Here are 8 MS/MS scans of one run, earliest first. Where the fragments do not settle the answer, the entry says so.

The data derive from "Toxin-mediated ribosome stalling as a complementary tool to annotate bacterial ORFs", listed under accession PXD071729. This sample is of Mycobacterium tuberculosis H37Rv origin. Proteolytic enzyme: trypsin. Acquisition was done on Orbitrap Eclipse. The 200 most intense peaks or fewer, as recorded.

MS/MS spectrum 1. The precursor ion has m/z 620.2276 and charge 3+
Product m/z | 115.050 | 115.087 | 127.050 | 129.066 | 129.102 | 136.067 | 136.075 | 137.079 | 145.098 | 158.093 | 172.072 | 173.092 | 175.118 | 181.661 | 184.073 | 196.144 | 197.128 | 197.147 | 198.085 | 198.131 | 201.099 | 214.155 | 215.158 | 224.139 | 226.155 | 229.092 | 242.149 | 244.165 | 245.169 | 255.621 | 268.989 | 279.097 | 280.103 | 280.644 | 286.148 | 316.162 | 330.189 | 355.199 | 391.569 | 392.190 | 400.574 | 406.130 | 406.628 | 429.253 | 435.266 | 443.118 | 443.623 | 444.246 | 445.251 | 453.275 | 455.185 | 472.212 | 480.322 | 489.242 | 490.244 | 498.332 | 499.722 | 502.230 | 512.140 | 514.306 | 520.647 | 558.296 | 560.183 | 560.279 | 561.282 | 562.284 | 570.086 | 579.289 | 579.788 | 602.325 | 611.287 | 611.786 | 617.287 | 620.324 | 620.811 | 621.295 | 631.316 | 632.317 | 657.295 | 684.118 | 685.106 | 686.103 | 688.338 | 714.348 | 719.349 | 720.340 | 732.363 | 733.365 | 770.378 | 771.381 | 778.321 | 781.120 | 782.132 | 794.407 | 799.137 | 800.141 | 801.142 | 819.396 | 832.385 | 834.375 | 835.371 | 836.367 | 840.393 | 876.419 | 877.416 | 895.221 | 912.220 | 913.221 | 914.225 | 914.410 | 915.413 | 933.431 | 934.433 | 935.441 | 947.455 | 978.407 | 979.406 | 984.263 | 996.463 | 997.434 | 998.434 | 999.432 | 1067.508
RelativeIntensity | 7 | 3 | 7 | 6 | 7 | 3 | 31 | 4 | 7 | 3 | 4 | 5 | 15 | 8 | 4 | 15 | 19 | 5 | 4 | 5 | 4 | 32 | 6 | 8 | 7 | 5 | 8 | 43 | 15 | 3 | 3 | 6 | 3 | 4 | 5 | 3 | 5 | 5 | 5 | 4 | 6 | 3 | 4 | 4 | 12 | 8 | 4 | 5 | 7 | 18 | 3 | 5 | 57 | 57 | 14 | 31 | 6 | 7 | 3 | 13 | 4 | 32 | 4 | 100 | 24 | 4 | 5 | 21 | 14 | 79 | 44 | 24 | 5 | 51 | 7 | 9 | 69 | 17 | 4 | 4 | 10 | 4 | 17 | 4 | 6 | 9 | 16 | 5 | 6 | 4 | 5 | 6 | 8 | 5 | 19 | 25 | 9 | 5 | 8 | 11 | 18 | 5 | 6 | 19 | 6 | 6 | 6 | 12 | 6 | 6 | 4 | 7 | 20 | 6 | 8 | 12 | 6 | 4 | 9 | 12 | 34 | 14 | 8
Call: GGGGGDDDDIAGSTAAGQER and an iron(III) ion in place of three protons (+52.911 Da), position not fixed by the fragments
How sure: highly likely
Peak labels: 115.05 b2, 158.09 y1-NH3, 172.07 b3, 175.12 y1, 201.10 a4, 229.09 b4, 242.15 internal IAG, 280.64 y5++, 286.15 y2-H2O, 316.16 y6++, 472.21 y4-NH3, 489.24 y4, 490.24 y4 13C, 560.28 y5, 561.28 y5 13C, 562.28 y5 13C2, 631.32 y6, 632.32 y6 13C, 714.35 y7-H2O, 732.36 y7, 733.37 y7 13C, 781.12 b9-H2O, 799.14 b9, 819.40 y8, 876.42 y9, 877.42 y9 13C, 912.22 b10, 947.46 y10

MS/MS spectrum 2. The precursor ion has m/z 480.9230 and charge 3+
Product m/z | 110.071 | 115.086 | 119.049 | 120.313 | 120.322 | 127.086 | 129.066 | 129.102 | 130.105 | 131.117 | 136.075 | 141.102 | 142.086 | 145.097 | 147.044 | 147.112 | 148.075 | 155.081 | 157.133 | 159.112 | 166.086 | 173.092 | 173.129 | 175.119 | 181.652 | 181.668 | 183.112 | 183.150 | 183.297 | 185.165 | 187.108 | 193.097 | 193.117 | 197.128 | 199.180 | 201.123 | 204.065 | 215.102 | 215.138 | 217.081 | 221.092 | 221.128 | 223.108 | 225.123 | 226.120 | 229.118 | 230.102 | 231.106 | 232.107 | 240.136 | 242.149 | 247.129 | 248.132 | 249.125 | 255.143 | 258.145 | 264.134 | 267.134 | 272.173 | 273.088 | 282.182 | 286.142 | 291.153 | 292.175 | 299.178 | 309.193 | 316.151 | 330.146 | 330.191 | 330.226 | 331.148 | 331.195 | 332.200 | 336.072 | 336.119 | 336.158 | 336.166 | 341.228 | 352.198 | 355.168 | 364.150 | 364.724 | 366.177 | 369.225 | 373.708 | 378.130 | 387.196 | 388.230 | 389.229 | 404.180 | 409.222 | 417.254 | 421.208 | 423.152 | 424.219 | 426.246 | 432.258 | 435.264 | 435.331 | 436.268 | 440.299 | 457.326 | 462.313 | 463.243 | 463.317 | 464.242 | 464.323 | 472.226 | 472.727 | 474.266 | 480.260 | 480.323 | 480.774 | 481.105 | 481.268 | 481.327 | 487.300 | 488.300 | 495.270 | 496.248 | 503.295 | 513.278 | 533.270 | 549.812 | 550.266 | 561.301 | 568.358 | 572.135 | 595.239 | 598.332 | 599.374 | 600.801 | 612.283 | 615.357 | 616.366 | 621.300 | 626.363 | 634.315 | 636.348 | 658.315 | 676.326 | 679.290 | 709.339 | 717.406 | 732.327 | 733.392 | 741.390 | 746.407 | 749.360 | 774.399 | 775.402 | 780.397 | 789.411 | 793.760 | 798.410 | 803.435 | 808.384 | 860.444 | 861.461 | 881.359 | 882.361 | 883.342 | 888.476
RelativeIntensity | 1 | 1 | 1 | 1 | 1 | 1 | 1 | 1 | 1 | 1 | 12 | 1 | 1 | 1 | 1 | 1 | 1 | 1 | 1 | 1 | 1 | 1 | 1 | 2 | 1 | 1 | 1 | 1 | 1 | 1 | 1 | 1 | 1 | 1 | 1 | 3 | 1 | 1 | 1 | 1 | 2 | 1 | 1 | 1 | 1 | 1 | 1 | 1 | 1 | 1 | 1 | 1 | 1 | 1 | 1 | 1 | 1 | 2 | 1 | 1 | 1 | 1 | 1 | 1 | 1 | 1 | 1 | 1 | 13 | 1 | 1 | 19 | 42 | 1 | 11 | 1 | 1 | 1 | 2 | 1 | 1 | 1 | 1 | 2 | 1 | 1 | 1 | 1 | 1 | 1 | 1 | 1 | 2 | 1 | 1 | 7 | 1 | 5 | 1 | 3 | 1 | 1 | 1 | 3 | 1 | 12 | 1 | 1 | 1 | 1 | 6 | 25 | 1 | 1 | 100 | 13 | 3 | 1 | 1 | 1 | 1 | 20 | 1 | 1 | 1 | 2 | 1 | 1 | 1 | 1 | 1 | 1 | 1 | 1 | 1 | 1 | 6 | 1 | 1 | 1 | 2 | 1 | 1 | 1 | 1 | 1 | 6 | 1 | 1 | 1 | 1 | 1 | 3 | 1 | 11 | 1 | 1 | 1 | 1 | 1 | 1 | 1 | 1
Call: RIAVQYPGQHDR with an M+1 precursor
How sure: less likely
Peak labels: 110.07 imm(H), 127.09 b2-NH3++, 136.08 imm(Y), 175.12 y1, 341.23 b3, 355.17 y6++, 440.30 b4, 550.27 y9++, 568.36 b5, 612.28 y5, 709.34 y6

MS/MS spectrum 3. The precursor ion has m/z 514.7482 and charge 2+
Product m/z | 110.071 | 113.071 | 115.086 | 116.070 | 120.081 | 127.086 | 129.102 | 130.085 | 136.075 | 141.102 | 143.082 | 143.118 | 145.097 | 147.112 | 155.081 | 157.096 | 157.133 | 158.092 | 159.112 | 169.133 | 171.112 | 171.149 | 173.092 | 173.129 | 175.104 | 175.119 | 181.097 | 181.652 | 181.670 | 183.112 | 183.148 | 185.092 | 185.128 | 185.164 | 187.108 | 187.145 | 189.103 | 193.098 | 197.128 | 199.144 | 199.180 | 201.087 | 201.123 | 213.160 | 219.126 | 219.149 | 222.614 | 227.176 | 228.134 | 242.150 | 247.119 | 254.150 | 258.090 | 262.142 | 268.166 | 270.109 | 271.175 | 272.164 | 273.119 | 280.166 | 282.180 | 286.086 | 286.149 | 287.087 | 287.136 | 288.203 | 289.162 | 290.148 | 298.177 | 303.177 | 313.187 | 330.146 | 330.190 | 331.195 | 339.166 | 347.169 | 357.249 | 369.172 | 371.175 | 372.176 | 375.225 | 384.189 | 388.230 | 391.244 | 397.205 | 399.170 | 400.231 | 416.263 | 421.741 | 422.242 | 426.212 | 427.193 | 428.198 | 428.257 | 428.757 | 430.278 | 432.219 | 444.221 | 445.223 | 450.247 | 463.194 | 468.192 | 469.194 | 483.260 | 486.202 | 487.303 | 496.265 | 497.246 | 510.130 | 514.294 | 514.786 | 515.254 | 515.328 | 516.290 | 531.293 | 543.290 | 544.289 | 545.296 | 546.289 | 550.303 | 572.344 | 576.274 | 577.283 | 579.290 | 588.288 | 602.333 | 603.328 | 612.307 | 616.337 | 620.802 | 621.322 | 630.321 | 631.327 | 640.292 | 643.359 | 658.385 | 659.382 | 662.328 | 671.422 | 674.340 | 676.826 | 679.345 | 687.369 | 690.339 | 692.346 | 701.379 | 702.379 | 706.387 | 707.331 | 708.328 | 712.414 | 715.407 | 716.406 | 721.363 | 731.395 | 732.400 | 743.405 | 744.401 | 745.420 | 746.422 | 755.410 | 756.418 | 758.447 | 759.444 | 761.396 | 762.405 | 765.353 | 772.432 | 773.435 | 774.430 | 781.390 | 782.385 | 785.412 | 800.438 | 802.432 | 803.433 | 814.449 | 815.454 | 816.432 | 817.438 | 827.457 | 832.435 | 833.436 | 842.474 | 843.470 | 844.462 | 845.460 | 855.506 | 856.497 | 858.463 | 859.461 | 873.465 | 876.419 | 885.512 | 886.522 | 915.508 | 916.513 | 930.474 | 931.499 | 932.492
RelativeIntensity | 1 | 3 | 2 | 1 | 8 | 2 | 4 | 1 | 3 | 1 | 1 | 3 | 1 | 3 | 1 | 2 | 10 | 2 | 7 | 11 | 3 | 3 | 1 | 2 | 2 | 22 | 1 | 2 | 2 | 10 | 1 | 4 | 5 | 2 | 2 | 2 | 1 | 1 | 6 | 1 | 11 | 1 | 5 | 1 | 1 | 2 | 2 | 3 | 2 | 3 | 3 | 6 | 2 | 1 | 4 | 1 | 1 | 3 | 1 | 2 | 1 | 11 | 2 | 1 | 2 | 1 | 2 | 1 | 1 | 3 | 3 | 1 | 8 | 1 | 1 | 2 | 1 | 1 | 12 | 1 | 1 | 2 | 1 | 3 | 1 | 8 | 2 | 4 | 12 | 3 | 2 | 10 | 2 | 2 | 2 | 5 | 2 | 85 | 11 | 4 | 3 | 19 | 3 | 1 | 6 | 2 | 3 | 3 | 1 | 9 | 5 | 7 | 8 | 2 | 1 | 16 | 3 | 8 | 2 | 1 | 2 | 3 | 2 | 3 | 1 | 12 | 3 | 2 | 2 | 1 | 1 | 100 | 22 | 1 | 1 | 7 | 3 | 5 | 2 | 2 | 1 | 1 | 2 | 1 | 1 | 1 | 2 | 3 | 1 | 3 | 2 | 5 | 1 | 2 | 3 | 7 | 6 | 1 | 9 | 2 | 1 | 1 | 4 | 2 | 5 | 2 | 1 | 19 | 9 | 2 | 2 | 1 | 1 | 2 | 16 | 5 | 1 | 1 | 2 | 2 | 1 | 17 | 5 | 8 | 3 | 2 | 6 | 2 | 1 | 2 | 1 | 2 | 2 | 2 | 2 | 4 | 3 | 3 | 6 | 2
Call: C[Pyro-carbamidomethyl]AAISVPGDR
How sure: about even
Peak labels: 115.09 internal AA-CO, 127.09 internal PG-CO, 143.08 internal AA, 155.08 internal PG, 157.13 internal AI-CO, 158.09 y1-NH3, 159.11 internal SV-CO, 169.13 internal VP-CO, 173.13 internal IS-CO, 175.12 y1, 183.11 internal IS-H2O, 185.13 internal AI, 187.11 internal SV, 197.13 internal VP, 201.12 internal IS, 254.15 internal VPG, 258.09 a3, 270.11 internal PGD, 273.12 y2-NH3, 286.09 b3, 287.09 b3 13C, 290.15 y2, 347.17 y3, 371.18 a4, 372.18 a4 13C, 399.17 b4, 426.21 y4-H2O, 427.19 y4-NH3, 428.20 y4-NH3 13C, 444.22 y4, 445.22 y4 13C, 468.19 b5-H2O, 469.19 b5-H2O 13C, 486.20 b5, 543.29 y5, 544.29 y5 13C, 612.31 y6-H2O, 630.32 y6, 631.33 y6 13C, 743.41 y7, 814.45 y8, 815.45 y8 13C

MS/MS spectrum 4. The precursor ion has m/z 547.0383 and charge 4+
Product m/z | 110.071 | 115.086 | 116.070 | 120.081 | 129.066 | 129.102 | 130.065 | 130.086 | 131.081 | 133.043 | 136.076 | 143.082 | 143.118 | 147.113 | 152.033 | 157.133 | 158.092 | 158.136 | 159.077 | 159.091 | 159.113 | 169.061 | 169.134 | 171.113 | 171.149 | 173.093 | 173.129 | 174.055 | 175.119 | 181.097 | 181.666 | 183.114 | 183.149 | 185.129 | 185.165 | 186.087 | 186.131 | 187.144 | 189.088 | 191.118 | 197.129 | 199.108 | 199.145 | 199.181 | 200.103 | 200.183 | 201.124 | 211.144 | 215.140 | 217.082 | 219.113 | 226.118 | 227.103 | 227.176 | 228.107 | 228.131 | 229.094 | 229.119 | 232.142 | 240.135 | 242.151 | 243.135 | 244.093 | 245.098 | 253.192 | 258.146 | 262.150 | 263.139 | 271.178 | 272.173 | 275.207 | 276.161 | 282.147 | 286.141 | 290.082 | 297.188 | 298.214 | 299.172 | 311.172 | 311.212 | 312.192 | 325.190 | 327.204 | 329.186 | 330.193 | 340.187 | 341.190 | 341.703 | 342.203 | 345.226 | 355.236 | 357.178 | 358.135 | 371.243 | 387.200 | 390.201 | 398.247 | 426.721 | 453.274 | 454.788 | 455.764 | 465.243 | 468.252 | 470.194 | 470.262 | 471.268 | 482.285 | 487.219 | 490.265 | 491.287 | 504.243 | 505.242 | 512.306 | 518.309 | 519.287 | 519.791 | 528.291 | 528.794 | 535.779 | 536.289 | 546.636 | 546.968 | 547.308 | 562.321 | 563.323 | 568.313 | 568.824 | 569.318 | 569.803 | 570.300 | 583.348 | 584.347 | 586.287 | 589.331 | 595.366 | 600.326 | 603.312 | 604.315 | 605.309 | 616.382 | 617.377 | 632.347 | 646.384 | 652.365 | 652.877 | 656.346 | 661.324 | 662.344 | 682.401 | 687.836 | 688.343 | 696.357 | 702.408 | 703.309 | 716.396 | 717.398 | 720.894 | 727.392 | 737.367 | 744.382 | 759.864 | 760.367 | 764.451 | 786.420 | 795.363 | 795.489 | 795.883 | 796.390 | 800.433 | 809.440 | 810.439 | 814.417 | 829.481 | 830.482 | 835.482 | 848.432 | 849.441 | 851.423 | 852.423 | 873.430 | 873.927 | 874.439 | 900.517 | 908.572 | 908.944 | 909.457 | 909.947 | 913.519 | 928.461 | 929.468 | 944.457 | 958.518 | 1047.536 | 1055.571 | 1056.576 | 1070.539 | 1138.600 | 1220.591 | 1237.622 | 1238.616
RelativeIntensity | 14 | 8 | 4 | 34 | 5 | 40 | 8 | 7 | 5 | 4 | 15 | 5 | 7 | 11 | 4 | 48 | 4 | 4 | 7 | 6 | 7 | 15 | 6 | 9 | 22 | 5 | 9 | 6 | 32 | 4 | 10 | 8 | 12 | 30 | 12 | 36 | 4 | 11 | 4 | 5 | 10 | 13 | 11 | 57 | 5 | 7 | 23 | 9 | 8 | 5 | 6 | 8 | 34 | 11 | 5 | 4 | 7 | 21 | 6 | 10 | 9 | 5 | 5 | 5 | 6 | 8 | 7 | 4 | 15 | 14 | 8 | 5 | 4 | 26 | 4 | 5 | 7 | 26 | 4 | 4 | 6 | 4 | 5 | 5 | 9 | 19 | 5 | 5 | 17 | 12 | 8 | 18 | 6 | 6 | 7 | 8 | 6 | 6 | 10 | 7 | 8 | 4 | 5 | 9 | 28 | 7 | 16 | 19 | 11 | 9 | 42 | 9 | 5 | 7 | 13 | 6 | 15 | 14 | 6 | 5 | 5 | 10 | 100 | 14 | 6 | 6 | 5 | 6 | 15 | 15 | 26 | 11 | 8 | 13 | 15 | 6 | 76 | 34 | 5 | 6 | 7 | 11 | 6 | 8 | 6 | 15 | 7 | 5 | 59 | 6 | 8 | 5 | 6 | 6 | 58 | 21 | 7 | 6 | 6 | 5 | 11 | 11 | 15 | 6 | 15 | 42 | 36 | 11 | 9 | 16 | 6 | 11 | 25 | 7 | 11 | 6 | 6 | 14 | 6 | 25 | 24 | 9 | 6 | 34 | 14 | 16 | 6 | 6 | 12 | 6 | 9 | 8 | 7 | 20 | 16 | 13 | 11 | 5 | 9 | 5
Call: ALIAAGVAGSHW[Trp->Kynurenin]EDQLASEKK
How sure: about even
Peak labels: 110.07 imm(H), 129.10 y1-H2O, 130.09 y1-NH3, 147.11 y1, 157.13 a2, 158.14 a2 13C, 159.09 imm(W), 185.13 b2, 186.13 b2 13C, 275.21 y2, 298.21 b3, 491.29 y4, 562.32 y5, 563.32 y5 13C, 569.80 b12++, 570.30 b12++ 13C, 687.84 y11++, 688.34 y11++ 13C, 759.86 y13++, 760.37 y13++ 13C, 873.43 y16++, 873.93 y16++ 13C, 908.94 y17++, 944.46 y18++, 1047.54 y9, 1138.60 b12, 1220.59 y10-NH3, 1237.62 y10, 1238.62 y10 13C

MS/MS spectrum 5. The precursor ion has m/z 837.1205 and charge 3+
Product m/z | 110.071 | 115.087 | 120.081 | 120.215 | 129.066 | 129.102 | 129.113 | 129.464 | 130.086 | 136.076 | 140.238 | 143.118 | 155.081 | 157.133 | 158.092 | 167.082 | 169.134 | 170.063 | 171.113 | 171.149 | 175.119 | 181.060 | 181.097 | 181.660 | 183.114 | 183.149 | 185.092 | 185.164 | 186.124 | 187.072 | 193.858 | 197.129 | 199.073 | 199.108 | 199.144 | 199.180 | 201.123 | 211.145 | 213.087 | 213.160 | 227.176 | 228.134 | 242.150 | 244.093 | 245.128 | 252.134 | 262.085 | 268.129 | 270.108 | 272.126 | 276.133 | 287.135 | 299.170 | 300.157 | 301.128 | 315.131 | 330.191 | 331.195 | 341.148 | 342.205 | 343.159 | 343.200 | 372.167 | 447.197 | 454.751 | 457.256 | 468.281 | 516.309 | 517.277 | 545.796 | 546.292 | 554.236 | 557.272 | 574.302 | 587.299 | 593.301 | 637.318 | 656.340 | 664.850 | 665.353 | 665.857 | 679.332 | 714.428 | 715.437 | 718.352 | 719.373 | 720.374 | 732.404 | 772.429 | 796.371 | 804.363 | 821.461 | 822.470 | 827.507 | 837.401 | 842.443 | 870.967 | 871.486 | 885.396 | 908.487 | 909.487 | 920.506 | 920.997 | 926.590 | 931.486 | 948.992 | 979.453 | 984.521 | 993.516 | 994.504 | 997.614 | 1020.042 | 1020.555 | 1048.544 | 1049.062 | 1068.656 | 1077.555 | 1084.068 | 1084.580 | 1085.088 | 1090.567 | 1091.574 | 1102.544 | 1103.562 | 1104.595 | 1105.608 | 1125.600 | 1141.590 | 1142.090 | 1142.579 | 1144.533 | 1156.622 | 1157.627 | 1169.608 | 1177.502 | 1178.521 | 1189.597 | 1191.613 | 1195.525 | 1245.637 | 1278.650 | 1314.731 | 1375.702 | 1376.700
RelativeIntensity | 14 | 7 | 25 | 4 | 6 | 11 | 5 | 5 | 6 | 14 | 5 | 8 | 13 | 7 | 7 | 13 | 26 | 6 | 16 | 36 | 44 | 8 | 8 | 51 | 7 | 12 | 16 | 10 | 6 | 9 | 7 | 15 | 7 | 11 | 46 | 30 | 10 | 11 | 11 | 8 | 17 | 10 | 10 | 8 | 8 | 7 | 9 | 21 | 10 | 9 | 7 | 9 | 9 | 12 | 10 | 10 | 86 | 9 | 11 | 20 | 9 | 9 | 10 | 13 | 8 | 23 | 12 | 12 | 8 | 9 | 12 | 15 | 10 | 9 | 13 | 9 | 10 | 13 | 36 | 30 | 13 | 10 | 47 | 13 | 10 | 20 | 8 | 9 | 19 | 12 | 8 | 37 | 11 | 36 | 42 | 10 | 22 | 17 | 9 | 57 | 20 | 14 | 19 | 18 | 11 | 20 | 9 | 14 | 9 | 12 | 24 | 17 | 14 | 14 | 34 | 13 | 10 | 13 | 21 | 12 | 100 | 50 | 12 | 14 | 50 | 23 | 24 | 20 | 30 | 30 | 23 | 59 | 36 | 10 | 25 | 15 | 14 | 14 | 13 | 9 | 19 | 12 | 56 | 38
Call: LLDAGAQVVVVDLRGDDVVGGLGDR with an M+1 precursor
How sure: highly likely
PTMs: none | Formula: C107H182N32O37
Peak labels: 129.11 imm(R), 158.09 y1-NH3, 175.12 y1, 199.18 a2, 227.18 b2, 342.21 b3, 517.28 y5, 557.27 y6-NH3, 574.30 y6, 656.34 y7-NH3, 664.85 y13++, 665.35 y13++ 13C, 665.86 y13++ 13C2, 772.43 y8, 870.97 y17++, 920.51 y18++, 984.52 y19++, 1020.04 y20++, 1048.54 y21++, 1084.07 y22++, 1141.59 y23++, 1142.09 y23++ 13C, 1189.60 y24-NH3++

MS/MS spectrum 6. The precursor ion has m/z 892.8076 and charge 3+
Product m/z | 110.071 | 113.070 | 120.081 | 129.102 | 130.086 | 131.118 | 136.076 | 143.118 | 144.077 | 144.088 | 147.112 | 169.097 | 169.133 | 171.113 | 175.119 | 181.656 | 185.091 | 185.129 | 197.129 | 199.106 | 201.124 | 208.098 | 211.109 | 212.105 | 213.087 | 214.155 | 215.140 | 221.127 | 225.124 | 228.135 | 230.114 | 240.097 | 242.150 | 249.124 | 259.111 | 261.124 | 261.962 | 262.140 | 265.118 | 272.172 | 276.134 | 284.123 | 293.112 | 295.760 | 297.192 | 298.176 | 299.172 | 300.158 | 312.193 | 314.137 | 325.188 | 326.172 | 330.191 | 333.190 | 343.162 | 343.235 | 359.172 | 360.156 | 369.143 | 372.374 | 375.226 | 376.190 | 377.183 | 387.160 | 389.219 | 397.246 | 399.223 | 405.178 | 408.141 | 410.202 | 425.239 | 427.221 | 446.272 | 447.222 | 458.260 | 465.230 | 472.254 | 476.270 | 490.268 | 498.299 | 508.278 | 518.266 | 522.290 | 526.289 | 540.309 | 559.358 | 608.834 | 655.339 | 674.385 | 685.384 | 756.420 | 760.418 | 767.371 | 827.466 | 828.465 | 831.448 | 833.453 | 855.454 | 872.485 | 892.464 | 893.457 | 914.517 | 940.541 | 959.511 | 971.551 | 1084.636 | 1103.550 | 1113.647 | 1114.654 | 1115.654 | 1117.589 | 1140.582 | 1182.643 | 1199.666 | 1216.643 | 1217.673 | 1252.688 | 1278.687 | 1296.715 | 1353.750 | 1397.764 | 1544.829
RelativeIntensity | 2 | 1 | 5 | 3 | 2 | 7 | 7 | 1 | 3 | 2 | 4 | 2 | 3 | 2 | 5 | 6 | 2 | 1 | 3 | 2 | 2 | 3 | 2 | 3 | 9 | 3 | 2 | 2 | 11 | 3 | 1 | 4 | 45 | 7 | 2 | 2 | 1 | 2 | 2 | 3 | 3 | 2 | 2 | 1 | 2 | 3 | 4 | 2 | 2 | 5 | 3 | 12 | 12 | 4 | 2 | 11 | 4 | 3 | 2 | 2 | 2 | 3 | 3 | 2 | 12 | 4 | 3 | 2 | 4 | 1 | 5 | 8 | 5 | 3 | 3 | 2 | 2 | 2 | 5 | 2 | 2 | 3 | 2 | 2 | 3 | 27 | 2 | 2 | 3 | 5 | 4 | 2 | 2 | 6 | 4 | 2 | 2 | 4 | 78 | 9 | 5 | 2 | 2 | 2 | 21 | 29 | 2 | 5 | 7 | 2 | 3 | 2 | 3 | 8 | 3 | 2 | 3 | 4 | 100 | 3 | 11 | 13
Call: LPAGHGLNAQTGVYEDLLAAGVADPVK
How sure: highly likely
PTMs: none | Formula: C119H190N32O38 | Precursor error: +3.4 ppm
Peak labels: 110.07 imm(H), 129.10 y1-H2O, 130.09 y1-NH3, 136.08 imm(Y), 147.11 y1, 343.24 y3, 458.26 y4, 476.27 b5, 608.83 b13++, 685.38 y7, 756.42 y8, 760.42 b8, 827.47 y9, 828.47 y9 13C, 831.45 b9, 940.54 y10, 959.51 b10, 1117.59 b12, 1216.64 b13

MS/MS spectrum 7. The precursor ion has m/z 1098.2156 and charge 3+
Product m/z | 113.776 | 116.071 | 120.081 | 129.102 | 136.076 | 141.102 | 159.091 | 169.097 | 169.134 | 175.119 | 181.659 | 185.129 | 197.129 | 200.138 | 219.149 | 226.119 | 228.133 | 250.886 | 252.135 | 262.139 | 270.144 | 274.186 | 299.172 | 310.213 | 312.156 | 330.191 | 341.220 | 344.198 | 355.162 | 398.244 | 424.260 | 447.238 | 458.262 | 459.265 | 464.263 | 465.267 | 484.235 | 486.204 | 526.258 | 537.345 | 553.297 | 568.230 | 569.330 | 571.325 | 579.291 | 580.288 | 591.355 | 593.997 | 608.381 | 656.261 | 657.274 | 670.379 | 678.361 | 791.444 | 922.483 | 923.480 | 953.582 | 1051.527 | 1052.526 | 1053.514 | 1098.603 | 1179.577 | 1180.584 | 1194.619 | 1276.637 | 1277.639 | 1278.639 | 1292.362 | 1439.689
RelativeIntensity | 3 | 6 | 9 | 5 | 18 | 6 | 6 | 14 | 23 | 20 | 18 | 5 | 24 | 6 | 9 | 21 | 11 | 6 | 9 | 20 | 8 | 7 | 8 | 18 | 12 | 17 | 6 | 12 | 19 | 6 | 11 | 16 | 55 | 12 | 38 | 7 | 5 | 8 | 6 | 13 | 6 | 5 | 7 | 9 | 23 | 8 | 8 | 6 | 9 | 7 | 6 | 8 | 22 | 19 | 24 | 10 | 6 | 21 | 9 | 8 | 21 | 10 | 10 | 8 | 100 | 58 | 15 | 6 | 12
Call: VFPVLNLAVGGSGGGDPATGSYPQEMLVDW[Trp->Kynurenin]VR
How sure: about even
Peak labels: 120.08 imm(F), 136.08 imm(Y), 141.10 internal PA-CO, 159.09 imm(W), 169.10 internal PA, 169.13 internal PV-CO, 175.12 y1, 185.13 internal LA, 197.13 internal PV, 200.14 internal LN-CO, 219.15 a2, 226.12 internal PQ, 228.13 internal LN, 252.14 internal PAT-H2O, 270.14 internal PAT, 274.19 y2, 299.17 internal NLA, 310.21 internal PVL, 341.22 internal LNL, 344.20 b3, 355.16 internal PQE, 398.24 internal NLAV, 447.24 y3-NH3, 464.26 y3, 465.27 y3 13C, 486.20 internal PQEM, 526.26 y8++, 579.29 y4, 608.38 internal PVLNLA, 678.36 y5, 791.44 y6, 922.48 y7, 923.48 y7 13C, 953.58 b9, 1051.53 y8, 1052.53 y8 13C, 1179.58 y9, 1180.58 y9 13C, 1276.64 y10, 1277.64 y10 13C, 1278.64 y10 13C2, 1439.69 y11

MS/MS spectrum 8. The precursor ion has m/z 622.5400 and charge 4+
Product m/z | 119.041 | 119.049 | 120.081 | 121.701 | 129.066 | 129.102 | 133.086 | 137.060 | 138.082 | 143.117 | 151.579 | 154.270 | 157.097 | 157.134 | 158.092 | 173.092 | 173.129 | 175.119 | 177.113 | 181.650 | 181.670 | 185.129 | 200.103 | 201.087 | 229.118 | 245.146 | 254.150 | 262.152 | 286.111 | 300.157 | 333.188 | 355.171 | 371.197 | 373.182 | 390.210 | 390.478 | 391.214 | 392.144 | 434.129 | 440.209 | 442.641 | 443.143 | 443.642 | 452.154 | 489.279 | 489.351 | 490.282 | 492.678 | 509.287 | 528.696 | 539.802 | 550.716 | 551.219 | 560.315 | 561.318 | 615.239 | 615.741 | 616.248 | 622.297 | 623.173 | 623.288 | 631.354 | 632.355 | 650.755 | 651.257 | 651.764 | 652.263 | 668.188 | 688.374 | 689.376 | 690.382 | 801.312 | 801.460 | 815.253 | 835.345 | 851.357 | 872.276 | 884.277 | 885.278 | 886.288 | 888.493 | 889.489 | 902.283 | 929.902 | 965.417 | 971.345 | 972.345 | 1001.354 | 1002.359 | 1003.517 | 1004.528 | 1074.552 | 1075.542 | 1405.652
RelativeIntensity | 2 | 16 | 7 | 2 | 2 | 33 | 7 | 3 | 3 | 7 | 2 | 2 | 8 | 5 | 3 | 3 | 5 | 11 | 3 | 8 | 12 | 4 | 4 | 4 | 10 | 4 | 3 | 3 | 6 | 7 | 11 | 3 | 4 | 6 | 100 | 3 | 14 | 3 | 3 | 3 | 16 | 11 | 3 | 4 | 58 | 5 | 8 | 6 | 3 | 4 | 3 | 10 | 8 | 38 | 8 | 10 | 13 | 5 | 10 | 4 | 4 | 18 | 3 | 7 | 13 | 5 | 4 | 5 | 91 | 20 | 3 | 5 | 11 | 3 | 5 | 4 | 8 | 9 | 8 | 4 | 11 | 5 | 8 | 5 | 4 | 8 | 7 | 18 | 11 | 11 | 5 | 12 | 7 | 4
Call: GVGSAENFSVVEALADSLGAAVGASR and an iron(III) ion in place of three protons (+52.911 Da), position not fixed by the fragments
How sure: highly likely
Peak labels: 120.08 imm(F), 129.07 internal GA, 129.10 a2, 157.10 b2, 157.13 internal AL-CO, 158.09 y1-NH3, 173.09 internal EA-CO, 175.12 y1, 185.13 internal AL, 200.10 internal GAA, 201.09 internal EA, 229.12 internal VE, 245.15 y5++, 262.15 y2, 300.16 internal VEA, 333.19 y3, 373.18 y4-NH3, 390.21 y4, 391.21 y4 13C, 489.28 y5, 490.28 y5 13C, 560.32 y6, 561.32 y6 13C, 631.35 y7, 632.36 y7 13C, 668.19 b7, 688.37 y8, 689.38 y8 13C, 690.38 y8 13C2, 801.46 y9, 815.25 b8, 884.28 b9-H2O, 885.28 b9-H2O 13C, 886.29 b9-H2O 13C2, 888.49 y10, 889.49 y10 13C, 902.28 b9, 1001.35 b10, 1002.36 b10 13C, 1003.52 y11, 1004.53 y11 13C, 1074.55 y12